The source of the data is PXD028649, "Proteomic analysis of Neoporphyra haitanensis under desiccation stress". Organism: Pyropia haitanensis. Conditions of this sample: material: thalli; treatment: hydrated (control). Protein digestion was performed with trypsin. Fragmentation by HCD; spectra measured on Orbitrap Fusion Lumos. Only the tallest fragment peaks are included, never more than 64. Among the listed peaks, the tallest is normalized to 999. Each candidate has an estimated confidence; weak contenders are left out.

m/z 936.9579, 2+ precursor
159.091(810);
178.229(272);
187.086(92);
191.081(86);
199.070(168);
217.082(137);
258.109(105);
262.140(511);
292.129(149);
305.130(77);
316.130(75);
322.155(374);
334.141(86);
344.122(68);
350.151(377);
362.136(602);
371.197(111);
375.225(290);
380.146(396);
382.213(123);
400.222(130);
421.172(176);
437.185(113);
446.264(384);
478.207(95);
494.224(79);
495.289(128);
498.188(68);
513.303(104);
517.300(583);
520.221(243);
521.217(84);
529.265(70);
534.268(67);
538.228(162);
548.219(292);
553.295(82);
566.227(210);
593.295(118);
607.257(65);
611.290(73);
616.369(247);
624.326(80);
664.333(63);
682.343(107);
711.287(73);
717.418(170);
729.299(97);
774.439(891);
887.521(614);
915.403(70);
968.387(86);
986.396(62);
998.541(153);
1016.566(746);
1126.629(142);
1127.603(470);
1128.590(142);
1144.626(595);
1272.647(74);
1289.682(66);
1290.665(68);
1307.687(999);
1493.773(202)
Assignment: ESYWYQELGTVAAIDK
Est. probability: 70%
Close rivals: ESYWYQEIGTVAAIDK, probability 30%
These differ only by I and L, which have the same mass.
Fragment matches, taking the likeliest candidate:
  159.09 imm. W
  199.07 b2-H2O
  217.08 b2
  258.11 int(QE)
  262.14 y2
  292.13 int(YQ)
  322.16 int(YW-CO)
  350.15 int(YW)
  362.14 b3-H2O
  371.20 int(QEL)
  375.23 y3
  380.15 b3
  421.17 int(YQE)
  437.19 int(SYW)
  446.26 y4
  478.21 int(WYQ)
  517.30 y5
  538.23 a4
  548.22 b4-H2O
  566.23 b4
  607.26 int(WYQE)
  616.37 y6
  717.42 y7
  774.44 y8
  887.52 y9
  968.39 b7-H2O
  986.40 b7
  1016.57 y10
  1127.60 y11-NH3
  1144.63 y11
  1289.68 y12-H2O
  1290.67 y12-NH3
  1307.69 y12
  1493.77 y13